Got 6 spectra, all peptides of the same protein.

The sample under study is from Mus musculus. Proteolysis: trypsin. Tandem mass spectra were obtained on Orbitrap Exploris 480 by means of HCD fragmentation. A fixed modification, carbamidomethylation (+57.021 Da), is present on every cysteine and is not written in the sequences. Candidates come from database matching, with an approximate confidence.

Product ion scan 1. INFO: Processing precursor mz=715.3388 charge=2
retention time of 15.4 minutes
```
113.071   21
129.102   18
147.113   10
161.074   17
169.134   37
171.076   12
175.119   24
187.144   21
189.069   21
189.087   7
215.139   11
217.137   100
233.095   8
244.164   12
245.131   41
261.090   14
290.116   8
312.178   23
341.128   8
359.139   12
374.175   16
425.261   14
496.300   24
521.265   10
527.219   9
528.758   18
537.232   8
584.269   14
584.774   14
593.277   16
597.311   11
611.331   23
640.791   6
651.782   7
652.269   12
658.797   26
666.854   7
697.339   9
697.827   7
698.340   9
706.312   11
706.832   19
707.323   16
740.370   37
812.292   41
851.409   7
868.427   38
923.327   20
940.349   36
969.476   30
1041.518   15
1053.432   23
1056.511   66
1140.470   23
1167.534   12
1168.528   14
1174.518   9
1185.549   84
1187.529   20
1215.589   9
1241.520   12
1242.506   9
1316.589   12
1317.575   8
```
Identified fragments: {"175.119": "y1", "312.178": "y2", "425.261": "y3", "496.300": "y4", "611.331": "y5", "740.370": "y6", "868.427": "y7", "969.476": "y8", "1056.511": "y9", "528.758": "y9(2+)", "1185.549": "y10", "593.277": "y10(2+)", "1316.589": "y11", "658.797": "y11(2+)", "245.131": "b2", "374.175": "b3", "851.409": "y7-NH3", "1167.534": "y10-H2O", "1168.528": "y10-NH3", "584.269": "y10-H2O(2+)", "217.137": "a2", "706.832": "precursor-NH3(2+)", "171.076": "int(ST-H2O)", "189.087": "int(ST)", "233.095": "int(ME-CO)", "261.090": "int(ME)", "584.774": "y10-H2O(2+) M+1"}
Best match: IMESTQEDALHR - 0.99

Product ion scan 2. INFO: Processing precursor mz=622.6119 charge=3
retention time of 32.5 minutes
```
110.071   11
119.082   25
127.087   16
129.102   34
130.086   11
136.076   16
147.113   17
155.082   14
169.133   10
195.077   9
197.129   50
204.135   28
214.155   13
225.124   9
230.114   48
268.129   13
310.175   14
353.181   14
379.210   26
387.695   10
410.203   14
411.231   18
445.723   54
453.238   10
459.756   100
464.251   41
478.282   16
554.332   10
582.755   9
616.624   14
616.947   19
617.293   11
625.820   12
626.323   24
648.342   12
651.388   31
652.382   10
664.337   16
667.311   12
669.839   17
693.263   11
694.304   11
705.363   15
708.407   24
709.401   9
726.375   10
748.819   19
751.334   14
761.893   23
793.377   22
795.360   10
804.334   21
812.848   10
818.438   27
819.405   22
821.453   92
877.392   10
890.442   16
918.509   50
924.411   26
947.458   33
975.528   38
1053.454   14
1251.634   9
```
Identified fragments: {"147.113": "y1", "664.337": "y5", "793.377": "y6", "924.411": "y7", "1053.454": "y8", "748.819": "y12(2+)", "812.848": "y13(2+)", "129.102": "y1-H2O", "130.086": "y1-NH3", "582.755": "y9-NH3(2+)", "804.334": "y13-NH3(2+)", "225.124": "b2-NH3", "353.181": "b3-NH3", "667.311": "b6-H2O", "795.360": "b7-H2O", "214.155": "a2", "616.947": "precursor-NH3(3+)"}
Best match: QLQDAEQEMEEMKEK - 0.99

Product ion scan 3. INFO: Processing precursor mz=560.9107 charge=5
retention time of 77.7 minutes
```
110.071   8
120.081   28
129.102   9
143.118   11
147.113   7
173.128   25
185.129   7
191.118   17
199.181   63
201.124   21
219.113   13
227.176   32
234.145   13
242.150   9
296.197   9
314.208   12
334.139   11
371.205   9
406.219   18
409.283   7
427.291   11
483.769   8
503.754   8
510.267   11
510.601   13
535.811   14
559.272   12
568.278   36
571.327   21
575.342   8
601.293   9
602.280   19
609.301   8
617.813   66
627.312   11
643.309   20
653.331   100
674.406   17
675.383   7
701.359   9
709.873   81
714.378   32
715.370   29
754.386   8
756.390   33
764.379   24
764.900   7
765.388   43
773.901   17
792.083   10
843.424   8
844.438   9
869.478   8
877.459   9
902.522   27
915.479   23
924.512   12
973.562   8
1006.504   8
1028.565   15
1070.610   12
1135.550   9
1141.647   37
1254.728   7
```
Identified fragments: {"147.113": "y1", "234.145": "y2", "371.205": "y3", "764.379": "y6", "877.459": "y7", "1006.504": "y8", "503.754": "y8(2+)", "1135.550": "y9", "568.278": "y9(2+)", "617.813": "y10(2+)", "653.331": "y11(2+)", "709.873": "y12(2+)", "773.901": "y13(2+)", "754.386": "y20(3+)", "792.083": "y21(3+)", "227.176": "b2", "314.208": "b3", "427.291": "b4", "1070.610": "b10", "535.811": "b10(2+)", "1141.647": "b11", "571.327": "b11(2+)", "1254.728": "b12", "129.102": "y1-H2O", "559.272": "y9-H2O(2+)", "701.359": "y12-NH3(2+)", "764.900": "y13-H2O(2+)", "765.388": "y13-NH3(2+)", "296.197": "b3-H2O", "409.283": "b4-H2O", "199.181": "a2", "173.128": "int(IS-CO)", "185.129": "int(AI)", "201.124": "int(IS)", "242.150": "int(IQ)", "110.071": "immonium H"}
Best match: IISLLSGKEEAIQLAVEELHQQHSK - 0.99

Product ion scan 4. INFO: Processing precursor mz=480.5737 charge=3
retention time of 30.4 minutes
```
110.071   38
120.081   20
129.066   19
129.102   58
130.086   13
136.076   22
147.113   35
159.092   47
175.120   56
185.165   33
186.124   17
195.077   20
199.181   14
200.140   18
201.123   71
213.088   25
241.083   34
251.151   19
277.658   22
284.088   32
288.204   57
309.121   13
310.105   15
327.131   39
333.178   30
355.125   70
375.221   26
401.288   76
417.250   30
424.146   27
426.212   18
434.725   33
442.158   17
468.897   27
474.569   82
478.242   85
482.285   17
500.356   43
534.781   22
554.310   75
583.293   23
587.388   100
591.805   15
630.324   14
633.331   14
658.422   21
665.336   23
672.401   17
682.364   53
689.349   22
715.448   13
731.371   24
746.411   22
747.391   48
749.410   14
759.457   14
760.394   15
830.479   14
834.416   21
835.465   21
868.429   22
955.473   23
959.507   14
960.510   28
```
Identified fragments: {"175.120": "y1", "288.204": "y2", "417.250": "y3", "554.310": "y4", "277.658": "y4(2+)", "682.364": "y5", "868.429": "y6", "434.725": "y6(2+)", "955.473": "y7", "478.242": "y7(2+)", "534.781": "y8(2+)", "591.805": "y9(2+)", "665.336": "y5-NH3", "333.178": "y5-NH3(2+)", "426.212": "y6-NH3(2+)", "583.293": "y9-NH3(2+)", "241.083": "b2-NH3", "355.125": "b3-NH3", "474.569": "precursor-H2O(3+)", "201.123": "int(LS)", "110.071": "immonium H", "159.092": "immonium W"}
Best match: QENLSWQHELR - 0.99

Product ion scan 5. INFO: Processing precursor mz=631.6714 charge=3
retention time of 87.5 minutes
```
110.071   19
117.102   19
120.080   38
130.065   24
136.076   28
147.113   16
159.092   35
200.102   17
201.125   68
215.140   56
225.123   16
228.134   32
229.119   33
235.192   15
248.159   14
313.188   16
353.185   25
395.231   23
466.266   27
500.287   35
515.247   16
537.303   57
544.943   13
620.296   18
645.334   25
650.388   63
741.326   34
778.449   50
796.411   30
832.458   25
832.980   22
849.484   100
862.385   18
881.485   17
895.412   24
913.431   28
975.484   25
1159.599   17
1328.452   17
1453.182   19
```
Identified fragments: {"147.113": "y1", "248.159": "y2", "395.231": "y3", "466.266": "y4", "537.303": "y5", "650.388": "y6", "778.449": "y7", "849.484": "y8", "515.247": "b5", "832.458": "y8-NH3", "225.123": "b2-H2O", "353.185": "b3-H2O", "913.431": "b9-H2O", "215.140": "a2", "200.102": "int(AQ)", "201.125": "int(SL)", "229.119": "int(LD)", "313.188": "int(LAQ)", "120.080": "immonium F"}
Best match: ELQGSLDSTLAQLAAFTK - 0.99

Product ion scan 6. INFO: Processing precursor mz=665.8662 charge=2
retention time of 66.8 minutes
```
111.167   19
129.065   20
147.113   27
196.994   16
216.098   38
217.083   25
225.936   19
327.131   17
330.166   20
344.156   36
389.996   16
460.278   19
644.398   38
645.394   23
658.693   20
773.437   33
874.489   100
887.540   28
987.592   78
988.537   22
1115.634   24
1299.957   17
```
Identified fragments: {"147.113": "y1", "460.278": "y4", "644.398": "y6", "773.437": "y7", "874.489": "y8", "1115.634": "y10", "216.098": "b2", "344.156": "b3", "327.131": "b3-NH3"}
Best match: TNQLTEALEAIK - 0.99

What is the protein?
Golgb1 protein (Golgb1, B2RWW2).